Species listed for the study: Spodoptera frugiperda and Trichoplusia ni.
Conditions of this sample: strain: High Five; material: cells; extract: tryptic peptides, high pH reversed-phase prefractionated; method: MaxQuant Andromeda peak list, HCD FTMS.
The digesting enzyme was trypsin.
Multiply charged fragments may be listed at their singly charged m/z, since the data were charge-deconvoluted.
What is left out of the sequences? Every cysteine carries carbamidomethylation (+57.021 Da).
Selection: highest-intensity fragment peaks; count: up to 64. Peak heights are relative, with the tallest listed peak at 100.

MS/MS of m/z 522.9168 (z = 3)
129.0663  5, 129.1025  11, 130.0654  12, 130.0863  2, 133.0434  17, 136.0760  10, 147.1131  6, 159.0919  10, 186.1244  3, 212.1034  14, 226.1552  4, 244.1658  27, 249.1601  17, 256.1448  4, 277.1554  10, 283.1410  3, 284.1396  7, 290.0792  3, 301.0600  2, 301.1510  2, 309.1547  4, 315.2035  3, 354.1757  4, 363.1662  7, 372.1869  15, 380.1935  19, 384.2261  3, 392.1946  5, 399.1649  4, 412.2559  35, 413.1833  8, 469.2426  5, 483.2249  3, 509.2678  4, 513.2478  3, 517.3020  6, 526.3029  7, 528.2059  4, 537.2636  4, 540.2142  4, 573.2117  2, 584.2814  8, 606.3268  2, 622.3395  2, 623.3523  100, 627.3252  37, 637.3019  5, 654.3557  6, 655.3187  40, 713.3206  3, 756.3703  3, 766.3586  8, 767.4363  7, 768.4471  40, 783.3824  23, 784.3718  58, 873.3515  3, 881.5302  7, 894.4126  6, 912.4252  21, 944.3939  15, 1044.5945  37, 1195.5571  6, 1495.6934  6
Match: AGKDPWECPNPAPK (99%)
Precursor mass error: -0.7 ppm
Share of listed intensity explained: 66%
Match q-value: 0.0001
Marked peaks: b(2) (129.0663); y(1)-18 (129.1025); y(1)-17 (130.0863); immonium C(cam) (133.0434); y(1) (147.1131); immonium W (159.0919); int. GK (186.1244); int. PN (212.1034); y(2)-18 (226.1552); y(2) (244.1658); int. PW-28 (256.1448); int. NPA (283.1410); int. PW (284.1396); int. EC (290.0792); int. GKD (301.1510); int. PNP (309.1547); y(3) (315.2035); b(4)-18 (354.1757); b(4) (372.1869); int. PNPA (380.1935); y(7)^2+ (392.1946); int. DPW (399.1649); y(4) (412.2559); int. PWE (413.1833); b(5) (469.2426); y(5)-17 (509.2678); y(5) (526.3029); int. DPWE (528.2059); int. PWEC (573.2117); y(6)-17 (606.3268); y(6) (623.3523); a(6) (627.3252); b(6) (655.3187); b(7)-18 (766.3586); y(7) (783.3824); y(8)-18 (894.4126); y(8) (912.4252); b(8) (944.3939); y(10) (1195.5571); y(13) (1495.6934)